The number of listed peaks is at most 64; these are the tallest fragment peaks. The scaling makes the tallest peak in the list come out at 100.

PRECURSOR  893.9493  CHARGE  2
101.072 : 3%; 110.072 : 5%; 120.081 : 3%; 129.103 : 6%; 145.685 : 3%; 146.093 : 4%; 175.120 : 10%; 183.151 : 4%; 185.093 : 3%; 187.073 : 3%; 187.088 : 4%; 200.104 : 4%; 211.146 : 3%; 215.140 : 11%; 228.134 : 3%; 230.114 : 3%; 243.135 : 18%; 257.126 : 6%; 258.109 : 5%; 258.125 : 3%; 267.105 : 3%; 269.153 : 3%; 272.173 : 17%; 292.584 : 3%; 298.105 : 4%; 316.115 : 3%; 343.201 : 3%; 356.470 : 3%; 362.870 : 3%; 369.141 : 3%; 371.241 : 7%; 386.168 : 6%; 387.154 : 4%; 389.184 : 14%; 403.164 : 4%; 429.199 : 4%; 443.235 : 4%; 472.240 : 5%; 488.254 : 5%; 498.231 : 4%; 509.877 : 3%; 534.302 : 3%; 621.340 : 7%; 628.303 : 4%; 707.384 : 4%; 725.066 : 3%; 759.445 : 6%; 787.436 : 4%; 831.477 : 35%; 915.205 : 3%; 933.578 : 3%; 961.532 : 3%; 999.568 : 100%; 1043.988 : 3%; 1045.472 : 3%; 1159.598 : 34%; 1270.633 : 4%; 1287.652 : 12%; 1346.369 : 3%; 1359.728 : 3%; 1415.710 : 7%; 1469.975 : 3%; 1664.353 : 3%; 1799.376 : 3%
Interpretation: LEEGAQC(cam)PAPLSYVPR
ID confidence: high
Mods: carbamidomethylation on C7 | Calculated mass: 1785.8720 Da | Precursor error: +6.8 ppm | Intensity explained: 69% | Observed mass: 1785.884 Da
Matched peaks:
101.072,immonium Q
175.120,y1
183.151,int(PL-CO)
187.073,int(EG)
200.104,int(AQ)
211.146,int(PL)
215.140,a2
243.135,b2
257.126,int(GAQ)
258.109,int(EGA)
272.173,y2
298.105,int(EEG-H2O)
316.115,int(EEG)
371.241,y3
386.168,int(EGAQ)
387.154,int(EEGA)
429.199,b4
534.302,y4
621.340,y5
628.303,b6
831.477,y7
999.568,y9
1159.598,y10
1270.633,y11-NH3
1287.652,y11
1415.710,y13

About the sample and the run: The material is from Homo sapiens. Experimental condition: clinical group: histologically normal; time: adult; material: liver; extract: basic reversed-phase peptide fractionation; method: basic reversed-phase fractionation, LTQ Orbitrap Velos; fraction: 06. Acquired with HCD fragmentation.